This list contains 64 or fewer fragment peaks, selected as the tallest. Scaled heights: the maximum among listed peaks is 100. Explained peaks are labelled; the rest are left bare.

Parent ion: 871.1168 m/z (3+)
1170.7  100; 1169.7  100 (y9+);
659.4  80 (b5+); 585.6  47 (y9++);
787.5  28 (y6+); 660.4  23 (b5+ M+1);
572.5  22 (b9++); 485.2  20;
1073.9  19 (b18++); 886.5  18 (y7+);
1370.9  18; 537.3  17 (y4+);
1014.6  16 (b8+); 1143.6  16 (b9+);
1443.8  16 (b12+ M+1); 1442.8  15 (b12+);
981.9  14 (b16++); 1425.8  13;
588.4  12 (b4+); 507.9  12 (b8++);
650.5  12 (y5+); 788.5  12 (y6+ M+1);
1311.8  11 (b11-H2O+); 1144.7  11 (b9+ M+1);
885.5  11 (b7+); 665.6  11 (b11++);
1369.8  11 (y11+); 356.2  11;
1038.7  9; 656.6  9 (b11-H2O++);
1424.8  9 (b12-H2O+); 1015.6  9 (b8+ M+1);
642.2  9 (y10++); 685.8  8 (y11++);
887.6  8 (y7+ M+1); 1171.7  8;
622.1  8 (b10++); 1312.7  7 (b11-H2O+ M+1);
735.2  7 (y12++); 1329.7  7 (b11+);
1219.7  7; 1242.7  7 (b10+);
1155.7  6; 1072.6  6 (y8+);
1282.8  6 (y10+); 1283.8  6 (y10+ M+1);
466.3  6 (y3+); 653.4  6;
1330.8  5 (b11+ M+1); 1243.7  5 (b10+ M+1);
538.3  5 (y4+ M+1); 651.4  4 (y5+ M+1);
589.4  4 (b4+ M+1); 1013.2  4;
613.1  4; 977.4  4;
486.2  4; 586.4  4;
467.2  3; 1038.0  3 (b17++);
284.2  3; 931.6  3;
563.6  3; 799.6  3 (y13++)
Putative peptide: [TMT6plex]-AASEAPEEEVSLPWVHLAYQR
P(correct): 0.99
Close rivals: none
Calculated monoisotopic mass: 2610.3281 Da
Explained intensity: 75%
Bond coverage: 14 of 20
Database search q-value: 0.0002
Protein: E3 ubiquitin-protein ligase RNF213 (RNF213, Q63HN8)
Location: 3800-3820
Precursor neutral mass: 2610.329 Da

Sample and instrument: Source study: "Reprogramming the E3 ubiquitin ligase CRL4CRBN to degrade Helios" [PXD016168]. Biological source: Homo sapiens. Sample conditions: run type: fraction series; strain: Jurkat; material: cells; health: T-cell acute lymphoblastic leukemia cell line; time: 4 hours; tmt channels: vehicle (DMSO) x3, ALV1 1 µM, ALV2 1 µM; fraction: 18. The digestion used trypsin. Note that the data were acquired on Orbitrap Fusion Lumos with CID fragmentation. The fragment scans are low resolution (about ±0.5 m/z).